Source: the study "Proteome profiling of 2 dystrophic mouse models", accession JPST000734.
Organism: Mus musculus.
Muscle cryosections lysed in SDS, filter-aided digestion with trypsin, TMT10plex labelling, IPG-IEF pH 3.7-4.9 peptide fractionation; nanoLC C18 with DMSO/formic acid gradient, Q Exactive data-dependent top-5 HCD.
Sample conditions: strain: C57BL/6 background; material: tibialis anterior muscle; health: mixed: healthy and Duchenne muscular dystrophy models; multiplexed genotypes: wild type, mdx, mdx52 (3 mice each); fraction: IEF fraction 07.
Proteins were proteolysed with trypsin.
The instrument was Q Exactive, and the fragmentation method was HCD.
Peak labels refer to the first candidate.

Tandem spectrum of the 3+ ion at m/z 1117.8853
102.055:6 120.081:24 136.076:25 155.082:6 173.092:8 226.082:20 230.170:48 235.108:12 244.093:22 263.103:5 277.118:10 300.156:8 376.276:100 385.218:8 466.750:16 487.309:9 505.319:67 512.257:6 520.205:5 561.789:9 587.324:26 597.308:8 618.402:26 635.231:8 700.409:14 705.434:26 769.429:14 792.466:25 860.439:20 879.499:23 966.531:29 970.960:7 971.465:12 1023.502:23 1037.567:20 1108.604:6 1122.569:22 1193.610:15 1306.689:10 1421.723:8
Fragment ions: 102.06 imm(E); 120.08 imm(F); 136.08 imm(Y); 155.08 internal AT-H2O; 173.09 internal AT; 226.08 internal EN-H2O; 230.17 whole tag; 235.11 internal DF-CO; 244.09 internal EN; 263.10 internal DF; 277.12 internal FE; 300.16 internal ALD; 376.28 y1; 487.31 y2-H2O; 505.32 y2; 512.26 b5^2+; 520.21 internal FENE; 561.79 b6^2+; 587.32 b2; 597.31 b7^2+; 618.40 y3; 700.41 b3; 705.43 y4; 792.47 y5; 860.44 b4; 879.50 y6; 966.53 y7; 970.96 b13^2+; 971.47 b13^2+ iso1; 1023.50 b5; 1037.57 y8; 1108.60 y9; 1122.57 b6; 1193.61 b7; 1306.69 b8; 1421.72 b9
Proposed sequence: (tmt)-EK(succ)LC(cam)YVALDFENEMATAASSSSLEK(tmt), very likely
PTMs: a TMT 6/10/11-plex tag on the N-terminus, succinylation on K2, carbamidomethylation on C4 and a TMT 6/10/11-plex tag on K25
Formula: C139[13C]8H233N31[15N]2O51S2
Precursor error: +1.1 ppm
Measured neutral mass: 3350.634 Da